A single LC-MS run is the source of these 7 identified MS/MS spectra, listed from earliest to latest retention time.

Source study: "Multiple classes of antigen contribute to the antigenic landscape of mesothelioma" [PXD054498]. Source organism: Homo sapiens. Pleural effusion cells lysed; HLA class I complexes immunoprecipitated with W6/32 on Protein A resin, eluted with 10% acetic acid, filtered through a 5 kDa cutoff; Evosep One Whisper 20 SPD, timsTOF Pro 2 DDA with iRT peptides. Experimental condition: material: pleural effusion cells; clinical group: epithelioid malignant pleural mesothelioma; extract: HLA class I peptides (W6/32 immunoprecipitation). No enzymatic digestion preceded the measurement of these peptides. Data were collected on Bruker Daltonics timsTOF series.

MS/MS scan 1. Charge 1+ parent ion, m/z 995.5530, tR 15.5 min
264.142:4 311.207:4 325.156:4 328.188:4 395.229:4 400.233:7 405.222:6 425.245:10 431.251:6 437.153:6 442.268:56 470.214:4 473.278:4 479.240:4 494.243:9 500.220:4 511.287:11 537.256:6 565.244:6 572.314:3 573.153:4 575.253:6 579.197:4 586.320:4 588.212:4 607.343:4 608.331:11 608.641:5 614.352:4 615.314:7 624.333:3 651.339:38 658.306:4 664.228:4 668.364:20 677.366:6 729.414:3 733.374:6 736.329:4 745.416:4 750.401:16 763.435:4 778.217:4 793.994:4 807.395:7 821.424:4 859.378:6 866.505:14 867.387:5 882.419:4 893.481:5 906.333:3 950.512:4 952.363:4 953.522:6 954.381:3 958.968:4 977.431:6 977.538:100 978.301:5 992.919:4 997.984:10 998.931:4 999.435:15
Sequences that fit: {"EVVPEPVAR": "confident"}
Error: +1.0 ppm | Explained intensity: 48%
Peak assignments: 328.188 b3 | 425.245 b4 | 442.268 y4 | 651.339 b6 | 668.364 y6 | 750.401 b7 | 821.424 b8 | 866.505 y8 | 977.538 parent-18

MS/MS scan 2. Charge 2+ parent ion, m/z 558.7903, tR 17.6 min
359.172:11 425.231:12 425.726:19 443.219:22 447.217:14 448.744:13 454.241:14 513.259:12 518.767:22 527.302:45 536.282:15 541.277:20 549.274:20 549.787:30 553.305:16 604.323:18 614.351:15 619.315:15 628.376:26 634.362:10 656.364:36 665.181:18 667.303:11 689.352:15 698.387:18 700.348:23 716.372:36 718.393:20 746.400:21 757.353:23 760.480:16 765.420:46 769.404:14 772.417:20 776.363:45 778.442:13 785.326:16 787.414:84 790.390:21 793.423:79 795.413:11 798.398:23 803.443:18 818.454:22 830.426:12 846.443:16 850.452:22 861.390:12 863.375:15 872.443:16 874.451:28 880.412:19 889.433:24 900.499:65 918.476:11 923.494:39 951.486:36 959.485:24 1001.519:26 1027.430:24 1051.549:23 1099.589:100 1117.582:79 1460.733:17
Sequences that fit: {"DTIARVHGTF": "confident"}
Error: -5.6 ppm | Explained intensity: 34%
Peak assignments: 425.726 b8(2+) | 549.787 parent-18(2+) | 628.376 a6 | 656.364 b6 | 716.372 y6 | 765.420 a7 | 769.404 y7-18 | 787.414 y7 | 793.423 b7 | 850.452 b8 | 900.499 y8 | 923.494 a9 | 951.486 b9 | 1001.519 y9

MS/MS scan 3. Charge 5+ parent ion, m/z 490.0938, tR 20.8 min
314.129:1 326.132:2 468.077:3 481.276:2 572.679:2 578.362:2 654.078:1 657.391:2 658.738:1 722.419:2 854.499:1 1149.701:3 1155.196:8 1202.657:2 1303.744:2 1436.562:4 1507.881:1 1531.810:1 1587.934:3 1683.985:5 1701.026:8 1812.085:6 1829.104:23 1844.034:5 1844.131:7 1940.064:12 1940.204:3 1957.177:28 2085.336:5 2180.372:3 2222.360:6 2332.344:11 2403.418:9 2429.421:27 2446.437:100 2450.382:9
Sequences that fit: {"HSHKKKKIRTSPTFRRPKTL": "fairly confident"}
Error: -9.4 ppm | Explained intensity: 63%
Peak assignments: 657.391 b11-18(2+) | 1155.196 y19(2+) | 1303.744 y11 | 1683.985 y14-17 | 1701.026 y14 | 1812.085 y15-17 | 1829.104 y15 | 1940.204 y16-17 | 1957.177 y16 | 2085.336 y17 | 2222.360 y18 | 2446.437 parent

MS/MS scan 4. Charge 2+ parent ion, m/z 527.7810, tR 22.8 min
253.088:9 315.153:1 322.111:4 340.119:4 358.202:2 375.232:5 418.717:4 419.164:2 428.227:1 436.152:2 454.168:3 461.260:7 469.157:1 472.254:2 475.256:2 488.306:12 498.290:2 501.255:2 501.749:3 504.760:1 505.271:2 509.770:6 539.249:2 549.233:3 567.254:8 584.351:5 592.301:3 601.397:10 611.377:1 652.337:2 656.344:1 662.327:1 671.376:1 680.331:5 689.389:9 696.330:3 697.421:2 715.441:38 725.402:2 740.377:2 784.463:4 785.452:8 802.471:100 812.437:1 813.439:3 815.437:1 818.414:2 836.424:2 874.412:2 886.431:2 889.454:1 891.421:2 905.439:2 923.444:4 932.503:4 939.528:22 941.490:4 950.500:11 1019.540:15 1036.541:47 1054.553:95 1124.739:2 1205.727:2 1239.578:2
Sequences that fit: {"DHSNLIRSL": "confident"}
Error: -8.8 ppm | Explained intensity: 71%
Peak assignments: 253.088 b2 | 322.111 b3-18 | 340.119 b3 | 358.202 y3-17 | 375.232 y3 | 418.717 b7(2+) | 436.152 b4-18 | 454.168 b4 | 461.260 y8-18(2+) | 488.306 y4 | 539.249 a5 | 549.233 b5-18 | 567.254 b5 | 601.397 y5 | 652.337 a6 | 662.327 b6-18 | 680.331 b6 | 697.421 y6-18 | 715.441 y6 | 784.463 y7-18 | 785.452 y7-17 | 802.471 y7 | 818.414 b7-18 | 836.424 b7 | 905.439 b8-18 | 923.444 b8 | 939.528 y8 | 1054.553 parent

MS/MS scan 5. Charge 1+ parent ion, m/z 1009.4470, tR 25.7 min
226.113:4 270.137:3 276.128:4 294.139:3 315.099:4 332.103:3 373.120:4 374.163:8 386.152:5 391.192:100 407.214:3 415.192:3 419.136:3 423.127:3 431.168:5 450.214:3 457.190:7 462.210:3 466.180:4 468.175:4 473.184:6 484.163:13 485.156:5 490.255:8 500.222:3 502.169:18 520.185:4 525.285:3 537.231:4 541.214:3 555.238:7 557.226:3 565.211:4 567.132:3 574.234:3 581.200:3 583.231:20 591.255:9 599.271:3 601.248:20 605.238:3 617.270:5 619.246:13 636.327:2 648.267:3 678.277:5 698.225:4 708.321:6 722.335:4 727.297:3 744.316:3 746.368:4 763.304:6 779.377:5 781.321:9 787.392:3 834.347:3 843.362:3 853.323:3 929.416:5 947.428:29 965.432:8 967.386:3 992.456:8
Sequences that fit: {"SEDSTVPQF": "confident"}
Error: -0.3 ppm | Explained intensity: 40%
Peak assignments: 276.128 y2-18 | 294.139 y2 | 332.103 b3 | 391.192 y3 | 419.136 b4 | 490.255 y4 | 502.169 b5-18 | 520.185 b5 | 591.255 a6 | 601.248 b6-18 | 619.246 b6

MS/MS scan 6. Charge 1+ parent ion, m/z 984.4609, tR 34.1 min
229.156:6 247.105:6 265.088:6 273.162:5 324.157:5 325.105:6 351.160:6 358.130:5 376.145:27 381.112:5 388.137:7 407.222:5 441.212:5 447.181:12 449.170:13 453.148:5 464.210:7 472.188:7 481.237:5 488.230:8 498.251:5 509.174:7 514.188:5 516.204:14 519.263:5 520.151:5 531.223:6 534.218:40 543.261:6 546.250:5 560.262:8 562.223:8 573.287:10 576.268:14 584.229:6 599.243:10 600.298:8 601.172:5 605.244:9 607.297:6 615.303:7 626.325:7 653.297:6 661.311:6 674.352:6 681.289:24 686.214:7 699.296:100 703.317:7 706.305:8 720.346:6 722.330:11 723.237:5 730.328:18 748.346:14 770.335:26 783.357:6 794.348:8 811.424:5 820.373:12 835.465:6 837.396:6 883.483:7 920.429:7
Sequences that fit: {"LTAPDYSAF": "confident"}
Error: -6.5 ppm | Explained intensity: 45%
Peak assignments: 324.157 y3 | 376.145 internal-PDY | 447.181 internal-APDY | 498.251 b5 | 534.218 internal-PDYSA | 584.229 y5-18 | 661.311 b6 | 681.289 y6-18 | 699.296 y6 | 720.346 a7 | 730.328 b7-18 | 748.346 b7 | 770.335 y7

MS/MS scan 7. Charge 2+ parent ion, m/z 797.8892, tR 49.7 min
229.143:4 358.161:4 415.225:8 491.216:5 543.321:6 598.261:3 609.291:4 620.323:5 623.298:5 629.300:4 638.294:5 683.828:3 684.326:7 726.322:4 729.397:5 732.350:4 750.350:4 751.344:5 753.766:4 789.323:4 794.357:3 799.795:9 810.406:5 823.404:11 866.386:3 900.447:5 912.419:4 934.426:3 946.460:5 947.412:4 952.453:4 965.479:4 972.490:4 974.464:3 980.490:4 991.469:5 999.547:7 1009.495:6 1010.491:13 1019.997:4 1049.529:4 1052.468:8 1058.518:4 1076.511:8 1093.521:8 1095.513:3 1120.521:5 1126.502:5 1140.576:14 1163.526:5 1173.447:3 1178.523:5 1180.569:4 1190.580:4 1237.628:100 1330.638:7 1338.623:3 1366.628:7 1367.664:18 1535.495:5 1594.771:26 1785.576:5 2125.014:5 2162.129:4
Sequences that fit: {"VEEPPADQWKWPI": "confident"}
Error: -11.8 ppm | Explained intensity: 46%
Peak assignments: 358.161 b3 | 415.225 y3 | 543.321 y4 | 598.261 internal-PADQW | 623.298 b6 | 683.828 b11(2+) | 729.397 y5 | 732.350 b12(2+) | 866.386 b8 | 972.490 y7 | 1052.468 b9 | 1140.576 y9 | 1163.526 b10-17 | 1180.569 b10 | 1237.628 y10 | 1338.623 a11 | 1366.628 b11 | 1594.771 parent